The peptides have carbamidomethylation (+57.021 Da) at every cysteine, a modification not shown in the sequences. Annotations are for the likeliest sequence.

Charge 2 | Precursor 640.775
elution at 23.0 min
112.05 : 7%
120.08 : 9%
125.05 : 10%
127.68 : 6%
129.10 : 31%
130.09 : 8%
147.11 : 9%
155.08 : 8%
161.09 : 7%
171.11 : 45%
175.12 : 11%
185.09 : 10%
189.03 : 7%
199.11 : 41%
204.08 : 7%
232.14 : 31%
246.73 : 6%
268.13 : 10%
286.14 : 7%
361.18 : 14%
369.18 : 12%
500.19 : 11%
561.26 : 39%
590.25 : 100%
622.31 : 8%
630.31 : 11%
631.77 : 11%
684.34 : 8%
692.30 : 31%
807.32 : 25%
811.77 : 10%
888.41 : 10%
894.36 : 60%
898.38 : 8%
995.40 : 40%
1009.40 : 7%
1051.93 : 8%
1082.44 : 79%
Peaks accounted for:
a2: 171.11
y1: 175.12
int PS: 185.09
b2: 199.11
y2: 232.14
b3-18: 268.13
b3: 286.14
y3: 361.18
b4-18: 369.18
y5: 561.26
y11^2: 590.25
prec-18^2: 631.77
y6: 692.30
y7: 807.32
y8: 894.36
y9: 995.40
y10: 1082.44
Match: TPSTSDMAEEGR (almost certain, 99%)
Calculated monoisotopic mass: 1279.5350 Da; From protein: Nck-associated protein 5-like (NCKAP5L, Q9HCH0); Organism: Homo sapiens; Observed mass: 1279.535 Da

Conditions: The sample derives from Homo sapiens. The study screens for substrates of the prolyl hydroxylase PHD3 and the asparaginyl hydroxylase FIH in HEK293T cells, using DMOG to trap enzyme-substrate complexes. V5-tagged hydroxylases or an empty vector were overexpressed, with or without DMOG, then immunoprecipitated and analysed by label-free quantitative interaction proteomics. Digestion of the proteins employed trypsin. Precursor fragmentation: HCD.